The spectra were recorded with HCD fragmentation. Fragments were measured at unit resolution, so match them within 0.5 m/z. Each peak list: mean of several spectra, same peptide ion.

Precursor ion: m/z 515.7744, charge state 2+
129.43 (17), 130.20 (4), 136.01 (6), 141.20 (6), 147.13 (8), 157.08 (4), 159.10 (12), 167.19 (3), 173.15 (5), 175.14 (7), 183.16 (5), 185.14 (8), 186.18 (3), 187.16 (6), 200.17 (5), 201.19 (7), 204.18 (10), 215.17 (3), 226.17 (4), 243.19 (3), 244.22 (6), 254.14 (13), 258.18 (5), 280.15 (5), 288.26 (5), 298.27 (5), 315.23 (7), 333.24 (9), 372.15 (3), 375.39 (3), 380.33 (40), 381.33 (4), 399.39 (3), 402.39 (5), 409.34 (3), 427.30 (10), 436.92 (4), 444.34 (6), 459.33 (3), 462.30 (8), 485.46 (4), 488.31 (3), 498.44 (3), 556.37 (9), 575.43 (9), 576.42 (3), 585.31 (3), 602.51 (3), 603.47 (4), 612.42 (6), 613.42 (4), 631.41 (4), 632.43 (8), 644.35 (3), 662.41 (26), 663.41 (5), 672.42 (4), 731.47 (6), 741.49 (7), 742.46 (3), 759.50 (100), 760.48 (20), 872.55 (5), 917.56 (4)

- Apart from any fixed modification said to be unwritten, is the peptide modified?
  No, nothing to report.

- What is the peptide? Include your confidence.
  1. ASLPSLEEGK (99%)

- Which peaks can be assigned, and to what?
  141.20 = b2-H2O, 147.13 = y1, 159.10 = b2, 187.16 = y2-NH3, 204.18 = y2, 244.22 = a3, 254.14 = b3-H2O, 288.26 = y5 2+, 315.23 = y3-H2O, 333.24 = y3, 380.33 = y7 2+, 444.34 = y4-H2O, 462.30 = y4, 575.43 = y5, 576.42 = y5 M+1, 644.35 = y6-H2O, 662.41 = y6, 663.41 = y6 M+1, 741.49 = y7-H2O, 759.50 = y7, 760.48 = y7 M+1, 872.55 = y8

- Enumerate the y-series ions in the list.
  y1, y2, y3, y4, y5, y6, y7 and y8.

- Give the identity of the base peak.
  The signal at m/z 759.50 corresponds to y7, namely the last 7 residues (PSLEEGK), charge 1+.

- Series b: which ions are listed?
  b2.

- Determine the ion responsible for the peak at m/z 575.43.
  It is y5 at m/z 575.43: the last 5 residues (LEEGK), charge 1+.